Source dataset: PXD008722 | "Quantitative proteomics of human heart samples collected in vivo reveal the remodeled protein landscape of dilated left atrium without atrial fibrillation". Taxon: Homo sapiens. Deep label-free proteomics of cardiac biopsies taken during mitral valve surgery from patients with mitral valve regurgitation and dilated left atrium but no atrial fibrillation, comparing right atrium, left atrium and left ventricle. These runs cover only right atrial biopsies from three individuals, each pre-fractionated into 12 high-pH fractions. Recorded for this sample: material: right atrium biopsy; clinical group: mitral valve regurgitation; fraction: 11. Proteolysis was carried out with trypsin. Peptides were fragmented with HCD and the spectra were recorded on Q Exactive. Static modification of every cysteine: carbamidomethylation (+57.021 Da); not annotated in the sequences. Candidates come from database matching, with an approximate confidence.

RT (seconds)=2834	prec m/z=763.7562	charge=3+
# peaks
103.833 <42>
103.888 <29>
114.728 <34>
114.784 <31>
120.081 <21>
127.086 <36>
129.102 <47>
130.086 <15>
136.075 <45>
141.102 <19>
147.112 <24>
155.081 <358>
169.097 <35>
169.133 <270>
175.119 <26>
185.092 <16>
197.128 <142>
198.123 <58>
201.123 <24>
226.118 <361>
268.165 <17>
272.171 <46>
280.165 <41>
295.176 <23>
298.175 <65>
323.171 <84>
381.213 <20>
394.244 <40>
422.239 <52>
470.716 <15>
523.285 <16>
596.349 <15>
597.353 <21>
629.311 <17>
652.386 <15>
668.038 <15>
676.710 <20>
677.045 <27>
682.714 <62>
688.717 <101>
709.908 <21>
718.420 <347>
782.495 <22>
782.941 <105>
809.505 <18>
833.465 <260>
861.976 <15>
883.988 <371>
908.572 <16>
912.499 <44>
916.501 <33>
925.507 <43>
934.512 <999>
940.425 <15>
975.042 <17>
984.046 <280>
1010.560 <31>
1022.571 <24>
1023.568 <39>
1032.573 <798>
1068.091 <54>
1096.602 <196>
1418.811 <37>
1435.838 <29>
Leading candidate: PGAPVTTTEPVTVQEILQRPR
Probability correct: 0.99
Chemical formula: C100H169N29O32; Theoretical neutral mass: 2288.2488 Da; Precursor mass error: -0.9 ppm; Intensity explained: 89%; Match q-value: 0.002; Protein: Myosin-binding protein C, cardiac-type (MYBPC3, Q14896); Species: Homo sapiens; Residues whose order the peaks leave open: P10-E15, I16-R19
Peak identities: {"y16^2": 934.512, "y18^2": 1032.573, "y15^2": 883.988, "b3": 226.118, "b2": 155.081, "y12^2": 718.420, "y17^2": 984.046, "int(PV-CO)": 169.133, "y14^2": 833.465, "y20^2": 1096.602, "int(PV)": 197.128, "y13^2": 782.941, "y18^3": 688.717, "b4": 323.171, "int(PVT)": 298.175, "a3": 198.123, "y19^2": 1068.091, "b5": 422.239, "y2": 272.171, "y16-H2O^2": 925.507, "int(PVT-H2O)": 280.165, "a5": 394.244, "y18-H2O^2": 1023.568, "y12-NH3": 1418.811, "a2": 127.086, "int(AP)": 169.097, "y12": 1435.838, "y1": 175.119, "int(VT)": 201.123, "y8-NH3": 1022.571, "a4": 295.176, "y6": 782.495, "y12-NH3^2": 709.908, "int(AP-CO)": 141.102, "y17-H2O^2": 975.042, "int(PVTTTE)": 629.311, "int(APV)": 268.165, "b6": 523.285, "y5-NH3": 652.386}